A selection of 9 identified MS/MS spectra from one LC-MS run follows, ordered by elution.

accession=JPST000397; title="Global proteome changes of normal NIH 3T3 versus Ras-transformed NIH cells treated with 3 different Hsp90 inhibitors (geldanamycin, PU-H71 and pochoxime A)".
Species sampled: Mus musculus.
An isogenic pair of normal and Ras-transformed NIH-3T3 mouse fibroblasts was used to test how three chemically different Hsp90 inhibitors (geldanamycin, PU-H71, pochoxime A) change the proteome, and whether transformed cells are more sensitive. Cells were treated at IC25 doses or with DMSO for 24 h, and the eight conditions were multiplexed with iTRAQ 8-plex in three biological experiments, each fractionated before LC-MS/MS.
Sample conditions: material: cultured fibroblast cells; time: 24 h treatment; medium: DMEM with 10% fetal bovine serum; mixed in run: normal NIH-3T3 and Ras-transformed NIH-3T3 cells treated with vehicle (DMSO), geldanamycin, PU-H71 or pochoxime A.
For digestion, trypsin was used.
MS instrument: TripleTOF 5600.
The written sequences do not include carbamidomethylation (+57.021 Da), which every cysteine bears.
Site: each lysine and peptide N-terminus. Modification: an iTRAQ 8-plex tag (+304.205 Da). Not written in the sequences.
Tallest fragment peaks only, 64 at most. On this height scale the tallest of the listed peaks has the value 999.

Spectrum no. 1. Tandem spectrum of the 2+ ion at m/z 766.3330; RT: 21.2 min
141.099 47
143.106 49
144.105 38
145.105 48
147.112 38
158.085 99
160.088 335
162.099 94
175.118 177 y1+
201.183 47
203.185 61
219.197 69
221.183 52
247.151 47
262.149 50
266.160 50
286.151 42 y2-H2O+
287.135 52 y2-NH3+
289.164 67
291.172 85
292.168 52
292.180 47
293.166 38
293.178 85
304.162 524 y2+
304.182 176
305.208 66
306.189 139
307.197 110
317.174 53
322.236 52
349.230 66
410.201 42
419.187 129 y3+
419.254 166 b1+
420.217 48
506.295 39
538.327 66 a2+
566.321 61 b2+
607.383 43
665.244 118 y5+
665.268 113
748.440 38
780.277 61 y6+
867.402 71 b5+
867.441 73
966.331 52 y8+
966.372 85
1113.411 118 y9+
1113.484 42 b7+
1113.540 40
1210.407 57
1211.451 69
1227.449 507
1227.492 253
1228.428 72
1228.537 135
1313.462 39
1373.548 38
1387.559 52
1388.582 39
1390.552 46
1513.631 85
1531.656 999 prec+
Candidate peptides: {"NFGEDMDDER": "99%"}

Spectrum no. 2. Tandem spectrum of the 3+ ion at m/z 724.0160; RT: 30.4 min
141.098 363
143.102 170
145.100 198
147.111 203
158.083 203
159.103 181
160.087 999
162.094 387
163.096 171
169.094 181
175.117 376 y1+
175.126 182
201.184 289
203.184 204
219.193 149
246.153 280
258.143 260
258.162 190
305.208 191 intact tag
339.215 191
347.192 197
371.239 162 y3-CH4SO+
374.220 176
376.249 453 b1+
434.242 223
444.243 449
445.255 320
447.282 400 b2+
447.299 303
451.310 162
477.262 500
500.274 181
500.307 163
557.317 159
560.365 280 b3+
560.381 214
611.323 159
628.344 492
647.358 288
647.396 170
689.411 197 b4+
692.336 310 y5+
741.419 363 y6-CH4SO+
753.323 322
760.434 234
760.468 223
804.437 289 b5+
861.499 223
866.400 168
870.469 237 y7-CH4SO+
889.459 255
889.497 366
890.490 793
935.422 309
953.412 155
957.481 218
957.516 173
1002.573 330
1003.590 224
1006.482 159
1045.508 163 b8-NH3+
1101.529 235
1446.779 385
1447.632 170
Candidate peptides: {"AALEDSNGSSELQEIM[Oxidation]R": "90%"}

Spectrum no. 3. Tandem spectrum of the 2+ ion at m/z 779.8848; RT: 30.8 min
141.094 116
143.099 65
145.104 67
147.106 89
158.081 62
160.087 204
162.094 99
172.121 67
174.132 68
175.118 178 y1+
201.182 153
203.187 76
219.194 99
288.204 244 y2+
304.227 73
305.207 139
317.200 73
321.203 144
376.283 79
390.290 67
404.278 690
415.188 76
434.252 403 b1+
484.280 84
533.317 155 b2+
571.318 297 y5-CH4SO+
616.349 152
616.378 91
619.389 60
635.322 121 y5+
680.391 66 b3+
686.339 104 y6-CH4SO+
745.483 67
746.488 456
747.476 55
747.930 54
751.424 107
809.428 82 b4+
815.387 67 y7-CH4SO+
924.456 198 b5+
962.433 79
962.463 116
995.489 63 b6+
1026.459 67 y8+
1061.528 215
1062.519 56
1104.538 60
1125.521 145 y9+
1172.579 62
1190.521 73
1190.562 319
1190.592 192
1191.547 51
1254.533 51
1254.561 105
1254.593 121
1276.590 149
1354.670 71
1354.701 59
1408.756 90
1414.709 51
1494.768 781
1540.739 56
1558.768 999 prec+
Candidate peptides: {"EVFEDAM[Oxidation]EIR": "99%"}

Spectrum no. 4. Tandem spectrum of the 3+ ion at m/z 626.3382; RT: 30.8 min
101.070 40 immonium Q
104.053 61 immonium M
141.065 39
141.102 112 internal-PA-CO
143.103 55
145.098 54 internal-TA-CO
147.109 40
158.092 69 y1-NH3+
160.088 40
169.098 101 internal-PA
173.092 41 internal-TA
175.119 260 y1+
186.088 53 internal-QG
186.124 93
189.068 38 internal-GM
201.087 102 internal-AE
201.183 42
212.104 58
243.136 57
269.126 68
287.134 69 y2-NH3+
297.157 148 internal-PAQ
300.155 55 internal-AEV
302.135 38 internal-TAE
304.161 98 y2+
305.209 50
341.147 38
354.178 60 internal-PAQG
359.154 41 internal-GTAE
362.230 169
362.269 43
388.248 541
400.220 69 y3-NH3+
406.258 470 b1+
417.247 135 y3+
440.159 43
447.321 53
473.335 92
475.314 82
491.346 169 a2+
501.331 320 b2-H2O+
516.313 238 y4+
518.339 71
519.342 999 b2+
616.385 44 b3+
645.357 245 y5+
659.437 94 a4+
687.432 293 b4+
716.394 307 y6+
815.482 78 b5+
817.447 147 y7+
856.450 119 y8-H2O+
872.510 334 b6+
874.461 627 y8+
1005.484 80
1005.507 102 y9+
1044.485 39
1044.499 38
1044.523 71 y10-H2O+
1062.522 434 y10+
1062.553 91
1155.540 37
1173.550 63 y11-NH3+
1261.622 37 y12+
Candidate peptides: {"TLPAQGMGTAEVLER": "99%"}

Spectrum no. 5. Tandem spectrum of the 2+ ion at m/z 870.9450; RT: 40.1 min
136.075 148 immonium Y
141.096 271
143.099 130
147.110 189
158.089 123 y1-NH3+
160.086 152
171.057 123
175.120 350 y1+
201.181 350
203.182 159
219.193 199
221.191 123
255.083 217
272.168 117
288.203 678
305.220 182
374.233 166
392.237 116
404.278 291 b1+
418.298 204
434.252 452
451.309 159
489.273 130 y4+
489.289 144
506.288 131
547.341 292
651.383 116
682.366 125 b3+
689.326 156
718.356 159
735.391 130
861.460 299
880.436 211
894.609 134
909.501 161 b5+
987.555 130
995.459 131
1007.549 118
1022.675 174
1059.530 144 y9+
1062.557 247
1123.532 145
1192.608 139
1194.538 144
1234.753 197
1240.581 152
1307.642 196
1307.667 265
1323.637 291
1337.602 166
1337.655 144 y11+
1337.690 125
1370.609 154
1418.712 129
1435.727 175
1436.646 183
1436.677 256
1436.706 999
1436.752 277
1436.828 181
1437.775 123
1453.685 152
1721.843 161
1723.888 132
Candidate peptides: {"VYDQVVEDLNSR": "90%"}

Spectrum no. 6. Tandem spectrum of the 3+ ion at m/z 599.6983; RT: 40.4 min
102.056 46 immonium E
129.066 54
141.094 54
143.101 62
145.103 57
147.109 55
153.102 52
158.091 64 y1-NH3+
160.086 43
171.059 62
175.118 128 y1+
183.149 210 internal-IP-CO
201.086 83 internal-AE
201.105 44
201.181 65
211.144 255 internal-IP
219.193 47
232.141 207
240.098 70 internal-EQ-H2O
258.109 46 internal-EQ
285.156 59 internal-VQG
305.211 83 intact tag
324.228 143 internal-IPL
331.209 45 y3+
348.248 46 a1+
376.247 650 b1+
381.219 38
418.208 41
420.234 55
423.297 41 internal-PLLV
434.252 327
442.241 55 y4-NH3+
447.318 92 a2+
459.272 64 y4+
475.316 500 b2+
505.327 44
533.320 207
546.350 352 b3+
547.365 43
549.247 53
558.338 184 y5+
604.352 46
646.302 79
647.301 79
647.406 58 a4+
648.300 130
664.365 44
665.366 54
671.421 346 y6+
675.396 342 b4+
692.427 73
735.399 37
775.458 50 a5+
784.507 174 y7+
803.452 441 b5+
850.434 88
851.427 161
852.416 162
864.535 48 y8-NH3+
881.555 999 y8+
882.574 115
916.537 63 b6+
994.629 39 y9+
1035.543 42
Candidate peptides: {"AVAEQIPLLVQGVR": "99%"}

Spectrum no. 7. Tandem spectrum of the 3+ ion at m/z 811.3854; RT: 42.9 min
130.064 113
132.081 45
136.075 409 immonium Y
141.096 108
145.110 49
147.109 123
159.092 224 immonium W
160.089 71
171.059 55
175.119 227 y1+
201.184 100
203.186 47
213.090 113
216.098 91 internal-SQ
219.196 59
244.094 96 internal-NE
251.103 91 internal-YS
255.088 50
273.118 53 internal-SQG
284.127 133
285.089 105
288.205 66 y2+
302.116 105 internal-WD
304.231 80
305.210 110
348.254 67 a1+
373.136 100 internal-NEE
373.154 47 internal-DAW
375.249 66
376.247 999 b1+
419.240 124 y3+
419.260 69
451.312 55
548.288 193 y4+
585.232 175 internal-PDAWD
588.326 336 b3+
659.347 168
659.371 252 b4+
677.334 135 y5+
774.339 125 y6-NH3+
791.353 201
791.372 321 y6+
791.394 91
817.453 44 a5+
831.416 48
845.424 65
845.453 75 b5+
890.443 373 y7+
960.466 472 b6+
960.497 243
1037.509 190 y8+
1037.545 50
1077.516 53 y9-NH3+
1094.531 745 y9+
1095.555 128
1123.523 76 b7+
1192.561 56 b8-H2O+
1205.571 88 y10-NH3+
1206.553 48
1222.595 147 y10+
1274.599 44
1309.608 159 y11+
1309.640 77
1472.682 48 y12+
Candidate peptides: {"APDAWDYSQGFVNEEMIR": "99%"}

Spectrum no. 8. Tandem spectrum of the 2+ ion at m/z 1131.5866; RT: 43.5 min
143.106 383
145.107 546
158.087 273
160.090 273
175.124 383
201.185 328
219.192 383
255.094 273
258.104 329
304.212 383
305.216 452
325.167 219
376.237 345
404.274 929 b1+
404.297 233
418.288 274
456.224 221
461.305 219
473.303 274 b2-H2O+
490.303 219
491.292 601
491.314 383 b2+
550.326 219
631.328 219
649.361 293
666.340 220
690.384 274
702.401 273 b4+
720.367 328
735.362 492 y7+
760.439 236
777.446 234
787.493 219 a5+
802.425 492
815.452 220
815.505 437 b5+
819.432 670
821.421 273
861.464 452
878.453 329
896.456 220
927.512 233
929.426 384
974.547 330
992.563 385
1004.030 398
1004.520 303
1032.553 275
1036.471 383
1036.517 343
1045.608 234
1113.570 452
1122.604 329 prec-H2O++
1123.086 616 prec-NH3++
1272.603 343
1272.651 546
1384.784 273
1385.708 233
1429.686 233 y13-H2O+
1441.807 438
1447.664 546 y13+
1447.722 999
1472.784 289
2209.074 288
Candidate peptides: {"VSPNLPCVVQEGAMVMAR": "90%"}

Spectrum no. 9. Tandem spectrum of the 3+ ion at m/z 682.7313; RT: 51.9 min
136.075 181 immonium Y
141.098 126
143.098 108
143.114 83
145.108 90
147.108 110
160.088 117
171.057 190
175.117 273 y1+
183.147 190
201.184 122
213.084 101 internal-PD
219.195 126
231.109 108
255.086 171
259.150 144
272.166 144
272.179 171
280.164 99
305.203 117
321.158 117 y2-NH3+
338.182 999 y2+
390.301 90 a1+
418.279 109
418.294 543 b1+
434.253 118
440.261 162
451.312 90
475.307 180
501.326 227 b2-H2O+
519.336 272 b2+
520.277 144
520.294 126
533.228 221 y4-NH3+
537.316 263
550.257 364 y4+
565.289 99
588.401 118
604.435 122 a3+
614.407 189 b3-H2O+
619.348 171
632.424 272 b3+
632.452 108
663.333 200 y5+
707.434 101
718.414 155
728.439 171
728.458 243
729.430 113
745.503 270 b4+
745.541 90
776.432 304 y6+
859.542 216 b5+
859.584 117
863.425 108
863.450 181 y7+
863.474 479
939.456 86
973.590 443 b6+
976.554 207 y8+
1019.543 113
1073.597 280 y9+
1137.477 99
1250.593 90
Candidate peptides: {"LTLLNNPLSIIPDYR": "99%"}